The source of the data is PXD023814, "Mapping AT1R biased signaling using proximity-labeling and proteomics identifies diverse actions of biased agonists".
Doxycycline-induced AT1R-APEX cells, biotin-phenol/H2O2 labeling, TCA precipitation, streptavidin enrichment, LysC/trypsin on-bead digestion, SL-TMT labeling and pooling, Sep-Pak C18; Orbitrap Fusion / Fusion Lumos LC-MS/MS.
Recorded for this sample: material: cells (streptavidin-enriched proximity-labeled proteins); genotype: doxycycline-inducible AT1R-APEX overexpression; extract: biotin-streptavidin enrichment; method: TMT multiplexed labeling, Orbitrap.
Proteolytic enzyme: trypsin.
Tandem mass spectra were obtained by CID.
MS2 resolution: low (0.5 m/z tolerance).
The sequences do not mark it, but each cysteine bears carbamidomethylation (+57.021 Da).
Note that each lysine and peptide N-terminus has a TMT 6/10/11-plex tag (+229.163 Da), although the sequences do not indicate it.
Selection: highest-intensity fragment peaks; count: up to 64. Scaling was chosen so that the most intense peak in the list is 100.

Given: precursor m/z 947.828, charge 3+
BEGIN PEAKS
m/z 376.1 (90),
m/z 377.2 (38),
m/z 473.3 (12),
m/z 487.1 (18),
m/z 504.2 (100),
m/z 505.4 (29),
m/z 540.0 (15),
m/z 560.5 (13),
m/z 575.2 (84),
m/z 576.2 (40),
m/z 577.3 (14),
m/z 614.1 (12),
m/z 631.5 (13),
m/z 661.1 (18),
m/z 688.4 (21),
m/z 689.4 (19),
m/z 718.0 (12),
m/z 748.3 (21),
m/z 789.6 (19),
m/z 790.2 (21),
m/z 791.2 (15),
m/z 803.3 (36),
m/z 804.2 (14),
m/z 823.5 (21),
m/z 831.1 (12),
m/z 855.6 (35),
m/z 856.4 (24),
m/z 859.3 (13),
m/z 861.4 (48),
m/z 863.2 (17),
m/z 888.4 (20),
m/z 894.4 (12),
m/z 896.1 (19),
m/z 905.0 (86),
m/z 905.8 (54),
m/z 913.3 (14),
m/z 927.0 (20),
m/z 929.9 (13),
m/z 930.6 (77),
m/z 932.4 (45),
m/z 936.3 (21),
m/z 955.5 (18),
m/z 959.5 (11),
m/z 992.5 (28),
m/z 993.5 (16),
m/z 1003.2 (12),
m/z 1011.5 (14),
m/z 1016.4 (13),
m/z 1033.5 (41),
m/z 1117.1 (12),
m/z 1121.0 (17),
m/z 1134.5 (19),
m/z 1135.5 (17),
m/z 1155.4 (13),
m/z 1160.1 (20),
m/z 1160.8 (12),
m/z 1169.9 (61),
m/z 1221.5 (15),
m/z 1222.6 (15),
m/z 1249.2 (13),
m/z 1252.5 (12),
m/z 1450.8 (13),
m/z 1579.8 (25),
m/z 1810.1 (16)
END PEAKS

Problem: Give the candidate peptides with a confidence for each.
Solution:
1) EIFELMQTDLEMVTEDLAQK (confidence 99%)

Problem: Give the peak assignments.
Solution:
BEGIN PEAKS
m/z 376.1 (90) y1,
m/z 377.2 (38) ?,
m/z 473.3 (12) ?,
m/z 487.1 (18) y2-NH3,
m/z 504.2 (100) y2,
m/z 505.4 (29) y2 M+1,
m/z 540.0 (15) ?,
m/z 560.5 (13) ?,
m/z 575.2 (84) y3,
m/z 576.2 (40) y3 M+1,
m/z 577.3 (14) ?,
m/z 614.1 (12) ?,
m/z 631.5 (13) ?,
m/z 661.1 (18) ?,
m/z 688.4 (21) y4,
m/z 689.4 (19) ?,
m/z 718.0 (12) ?,
m/z 748.3 (21) b4,
m/z 789.6 (19) ?,
m/z 790.2 (21) b11++,
m/z 791.2 (15) ?,
m/z 803.3 (36) y5,
m/z 804.2 (14) y5 M+1,
m/z 823.5 (21) ?,
m/z 831.1 (12) ?,
m/z 855.6 (35) b12++,
m/z 856.4 (24) ?,
m/z 859.3 (13) ?,
m/z 861.4 (48) b5 or y13++,
m/z 863.2 (17) ?,
m/z 888.4 (20) ?,
m/z 894.4 (12) ?,
m/z 896.1 (19) b13-H2O++,
m/z 905.0 (86) b13++,
m/z 905.8 (54) ?,
m/z 913.3 (14) ?,
m/z 927.0 (20) ?,
m/z 929.9 (13) ?,
m/z 930.6 (77) ?,
m/z 932.4 (45) y6,
m/z 936.3 (21) ?,
m/z 955.5 (18) b14++,
m/z 959.5 (11) ?,
m/z 992.5 (28) b6,
m/z 993.5 (16) b6 M+1,
m/z 1003.2 (12) ?,
m/z 1011.5 (14) ?,
m/z 1016.4 (13) y7-NH3,
m/z 1033.5 (41) y7,
m/z 1117.1 (12) ?,
m/z 1121.0 (17) ?,
m/z 1134.5 (19) b17++,
m/z 1135.5 (17) ?,
m/z 1155.4 (13) ?,
m/z 1160.1 (20) ?,
m/z 1160.8 (12) ?,
m/z 1169.9 (61) b18++,
m/z 1221.5 (15) b8,
m/z 1222.6 (15) ?,
m/z 1249.2 (13) ?,
m/z 1252.5 (12) ?,
m/z 1450.8 (13) ?,
m/z 1579.8 (25) ?,
m/z 1810.1 (16) ?
END PEAKS

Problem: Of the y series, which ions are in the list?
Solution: y1, y2, y3, y4, y5, y6 and y7.

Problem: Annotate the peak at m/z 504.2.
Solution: At m/z 504.2: y2, corresponding to the last 2 residues (QK), charge 1+.

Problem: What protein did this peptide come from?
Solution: Ankyrin repeat and IBR domain-containing protein 1 (ANKIB1, Q9P2G1), residues 678 to 697.